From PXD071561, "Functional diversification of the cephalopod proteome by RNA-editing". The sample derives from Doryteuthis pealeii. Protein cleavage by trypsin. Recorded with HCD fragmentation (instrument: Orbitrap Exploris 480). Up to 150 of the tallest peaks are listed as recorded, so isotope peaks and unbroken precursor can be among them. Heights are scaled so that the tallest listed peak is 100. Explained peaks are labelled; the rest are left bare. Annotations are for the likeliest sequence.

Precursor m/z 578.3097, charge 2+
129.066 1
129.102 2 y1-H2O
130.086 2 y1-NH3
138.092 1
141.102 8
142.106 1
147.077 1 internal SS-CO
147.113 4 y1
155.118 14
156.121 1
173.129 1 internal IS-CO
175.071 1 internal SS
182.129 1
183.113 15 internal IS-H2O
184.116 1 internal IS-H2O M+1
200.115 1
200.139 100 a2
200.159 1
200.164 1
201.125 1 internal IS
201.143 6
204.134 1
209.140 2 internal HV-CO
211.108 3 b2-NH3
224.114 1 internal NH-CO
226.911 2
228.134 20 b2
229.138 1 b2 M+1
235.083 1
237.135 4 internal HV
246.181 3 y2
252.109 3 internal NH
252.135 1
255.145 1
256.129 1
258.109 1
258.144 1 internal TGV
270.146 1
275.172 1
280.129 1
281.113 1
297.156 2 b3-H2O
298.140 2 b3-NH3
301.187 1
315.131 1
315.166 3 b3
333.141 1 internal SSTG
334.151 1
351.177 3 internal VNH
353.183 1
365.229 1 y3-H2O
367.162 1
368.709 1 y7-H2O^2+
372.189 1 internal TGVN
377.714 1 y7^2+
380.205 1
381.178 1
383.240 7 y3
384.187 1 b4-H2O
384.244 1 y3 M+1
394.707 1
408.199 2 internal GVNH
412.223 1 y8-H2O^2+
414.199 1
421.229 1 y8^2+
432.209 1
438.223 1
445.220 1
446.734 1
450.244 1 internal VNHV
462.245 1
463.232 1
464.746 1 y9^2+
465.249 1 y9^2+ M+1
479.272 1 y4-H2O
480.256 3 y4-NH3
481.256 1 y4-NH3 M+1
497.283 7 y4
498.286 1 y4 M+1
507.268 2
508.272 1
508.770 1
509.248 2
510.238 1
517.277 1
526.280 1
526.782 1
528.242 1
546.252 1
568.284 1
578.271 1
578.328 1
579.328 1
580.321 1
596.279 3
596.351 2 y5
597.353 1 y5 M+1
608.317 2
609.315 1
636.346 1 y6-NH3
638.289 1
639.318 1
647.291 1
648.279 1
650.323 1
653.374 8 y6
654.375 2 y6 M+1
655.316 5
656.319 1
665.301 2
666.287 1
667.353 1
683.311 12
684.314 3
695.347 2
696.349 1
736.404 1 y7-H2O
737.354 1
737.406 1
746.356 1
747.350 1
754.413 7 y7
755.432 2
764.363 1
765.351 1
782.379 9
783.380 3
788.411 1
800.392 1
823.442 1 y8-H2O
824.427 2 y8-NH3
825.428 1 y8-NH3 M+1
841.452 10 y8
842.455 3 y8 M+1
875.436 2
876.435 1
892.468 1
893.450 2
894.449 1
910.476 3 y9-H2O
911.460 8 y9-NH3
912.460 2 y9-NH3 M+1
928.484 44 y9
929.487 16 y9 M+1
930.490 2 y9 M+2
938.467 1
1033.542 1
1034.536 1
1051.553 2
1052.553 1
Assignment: NISSTGVNHVK
Confidence: 99%
Alternative assignments: none close
Modifications: none | Theoretical neutral mass: 1154.6044 Da | Share of listed intensity explained: 70% | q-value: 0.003 | Observed mass: 1154.605 Da | Cleavage: one end was not made by the enzyme